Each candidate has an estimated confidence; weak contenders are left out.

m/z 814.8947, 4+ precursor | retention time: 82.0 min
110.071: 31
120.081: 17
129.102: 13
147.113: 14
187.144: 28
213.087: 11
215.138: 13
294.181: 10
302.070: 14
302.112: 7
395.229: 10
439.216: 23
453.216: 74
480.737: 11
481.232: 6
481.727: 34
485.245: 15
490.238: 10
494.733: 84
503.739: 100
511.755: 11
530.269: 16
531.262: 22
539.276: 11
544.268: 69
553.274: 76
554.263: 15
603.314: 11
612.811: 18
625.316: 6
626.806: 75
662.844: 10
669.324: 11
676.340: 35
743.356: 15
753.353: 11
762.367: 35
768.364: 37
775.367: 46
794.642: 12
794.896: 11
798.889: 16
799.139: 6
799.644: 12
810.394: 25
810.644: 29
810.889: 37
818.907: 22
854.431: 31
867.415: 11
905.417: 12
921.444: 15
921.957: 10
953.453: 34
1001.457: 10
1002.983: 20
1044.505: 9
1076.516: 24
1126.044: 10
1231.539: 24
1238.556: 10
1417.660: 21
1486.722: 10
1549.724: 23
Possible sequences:
  RQAEGPEHTVFVGDLAPDVTDHM(ox)LTETFK - almost certain, 99%
PTMs: oxidation on M23
Precursor error: -0.3 ppm
Share of listed intensity explained: 76%
Neutral mass: 3255.550 Da
Residues the ladder does not order: R1-Q2, A3-E4, G5-E7, G13-D14, P17-D18, T20-D21, H22-L24, T25-E26
Fragment assignments:
110.071: 31 "immonium H"
120.081: 17 "immonium F"
129.102: 13 "y1-H2O"
147.113: 14 "y1"
187.144: 28 "internal LT-CO"
213.087: 11 "internal PD"
215.138: 13 "internal LT"
294.181: 10 "y2"
302.070: 14 "unassigned"
302.112: 7 "unassigned"
395.229: 10 "y3"
439.216: 23 "unassigned"
453.216: 74 "b8^2+"
480.737: 11 "unassigned"
481.232: 6 "unassigned"
481.727: 34 "unassigned"
485.245: 15 "b4"
490.238: 10 "unassigned"
494.733: 84 "b9-H2O^2+"
503.739: 100 "b9^2+"
511.755: 11 "y8^2+"
530.269: 16 "unassigned"
531.262: 22 "unassigned"
539.276: 11 "unassigned"
544.268: 69 "b10-H2O^2+"
553.274: 76 "b10^2+"
554.263: 15 "unassigned"
603.314: 11 "unassigned"
612.811: 18 "unassigned"
625.316: 6 "y5"
626.806: 75 "b11^2+"
662.844: 10 "unassigned"
669.324: 11 "y11^2+"
676.340: 35 "b12^2+"
743.356: 15 "unassigned"
753.353: 11 "b14-H2O^2+"
762.367: 35 "b14^2+"
768.364: 37 "b7"
775.367: 46 "y13^2+"
794.642: 12 "unassigned"
794.896: 11 "unassigned"
798.889: 16 "unassigned"
799.139: 6 "unassigned"
799.644: 12 "unassigned"
810.394: 25 "parent-H2O^4+"
810.644: 29 "parent-NH3^4+"
810.889: 37 "y14^2+"
818.907: 22 "b15^2+"
854.431: 31 "b16^2+"
867.415: 11 "y15^2+"
905.417: 12 "b8"
921.444: 15 "y17-CH4SO^2+"
921.957: 10 "unassigned"
953.453: 34 "y17^2+"
1001.457: 10 "unassigned"
1002.983: 20 "y18^2+"
1044.505: 9 "unassigned"
1076.516: 24 "y19^2+"
1126.044: 10 "y20^2+"
1231.539: 24 "unassigned"
1238.556: 10 "y10"
1417.660: 21 "unassigned"
1486.722: 10 "y27^2+"
1549.724: 23 "y13"

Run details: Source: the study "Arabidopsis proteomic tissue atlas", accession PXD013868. The sample material stems from Arabidopsis thaliana. Conditions of this sample: strain: Columbia-0; genotype: wild type. The protease used was trypsin. The spectra come from Q Exactive HF, and fragmentation was by HCD.